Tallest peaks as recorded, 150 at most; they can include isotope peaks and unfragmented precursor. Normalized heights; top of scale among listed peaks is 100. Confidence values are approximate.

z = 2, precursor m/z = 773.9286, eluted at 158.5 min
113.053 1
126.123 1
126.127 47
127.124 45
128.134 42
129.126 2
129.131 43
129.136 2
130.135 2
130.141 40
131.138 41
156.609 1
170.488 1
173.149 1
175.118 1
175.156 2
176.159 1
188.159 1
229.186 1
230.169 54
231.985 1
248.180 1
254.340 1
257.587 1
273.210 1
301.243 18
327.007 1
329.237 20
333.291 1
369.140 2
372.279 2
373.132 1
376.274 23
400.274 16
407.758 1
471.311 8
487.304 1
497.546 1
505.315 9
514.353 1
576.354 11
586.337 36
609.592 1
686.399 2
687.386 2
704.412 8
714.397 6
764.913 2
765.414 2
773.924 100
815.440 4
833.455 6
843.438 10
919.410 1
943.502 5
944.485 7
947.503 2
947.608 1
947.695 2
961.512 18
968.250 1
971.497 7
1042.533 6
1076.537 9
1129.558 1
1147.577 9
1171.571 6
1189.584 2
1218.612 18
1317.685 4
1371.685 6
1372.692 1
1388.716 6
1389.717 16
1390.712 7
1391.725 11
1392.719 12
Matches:
1) [TMT6plex]-VAADQEQAEK[TMT6plex]	99%
Modifications: a TMT 6/10/11-plex tag on the N-terminus and a TMT 6/10/11-plex tag on K10
Monoisotopic mass: 1545.8404 Da
Error: +1.4 ppm
Explained intensity: 88%
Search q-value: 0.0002
Observed mass: 1545.843 Da
Fragment assignments: 126.123 = reporter, 126.127 = reporter, 127.124 = reporter, 128.134 = reporter, 129.126 = reporter, 129.131 = reporter, 129.136 = reporter, 130.135 = reporter, 130.141 = reporter, 131.138 = reporter, 230.169 = cleaved tag, 301.243 = a1, 329.237 = b1, 372.279 = a2, 373.132 = internal DQE, 376.274 = y1, 400.274 = b2, 471.311 = b3, 487.304 = y2-H2O, 505.315 = y2, 576.354 = y3, 586.337 = b4, 686.399 = y4-H2O, 687.386 = y4-NH3, 704.412 = y4, 714.397 = b5, 764.913 = p-H2O^2+, 765.414 = p-H2O^2+ isotope, 773.924 = p^2+, 815.440 = y5-H2O, 833.455 = y5, 843.438 = b6, 943.502 = y6-H2O, 944.485 = y6-NH3, 961.512 = y6, 971.497 = b7, 1042.533 = b8, 1076.537 = y7, 1129.558 = y8-H2O, 1147.577 = y8, 1171.571 = b9, 1218.612 = y9

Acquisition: Biological source: Chlamydomonas reinhardtii. Sample conditions: method: TMT 6-plex, Q Exactive Plus. Digestion enzyme: trypsin. How were the ions fragmented? By HCD.